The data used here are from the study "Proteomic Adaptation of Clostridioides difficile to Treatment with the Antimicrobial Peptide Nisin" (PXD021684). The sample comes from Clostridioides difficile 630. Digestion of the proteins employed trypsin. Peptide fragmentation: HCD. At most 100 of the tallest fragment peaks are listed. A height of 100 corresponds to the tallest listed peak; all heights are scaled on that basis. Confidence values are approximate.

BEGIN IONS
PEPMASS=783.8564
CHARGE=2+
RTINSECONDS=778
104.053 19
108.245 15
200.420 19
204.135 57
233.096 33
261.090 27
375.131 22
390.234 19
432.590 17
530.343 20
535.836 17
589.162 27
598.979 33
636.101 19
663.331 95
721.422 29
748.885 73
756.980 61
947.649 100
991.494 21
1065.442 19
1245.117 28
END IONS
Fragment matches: 204.14 [y2 +GK]; 390.23 [y4 +SV]; 663.33 [y7 +GSE]; 991.49 [y10 +TNL]; 261.09 [b2 +ME]; 375.13 [b3 +N]; 233.10 [a2]; 104.05 [immonium M]
Top candidate: MENSNTNLGSESVGK
P(correct): 90%
Modifications: none
Explained intensity: 38%
Backbone bonds with an ion: 6 of 14
From protein: Multidrug export protein MepA (CD630_09850, Q18AI5)
Residues: 1-15
Species: Clostridioides difficile
Observed mass: 1565.698 Da
Order not fixed by the main ion series: M1-E2, S4-N5, T6-L8, G9-E11, S12-V13, G14-K15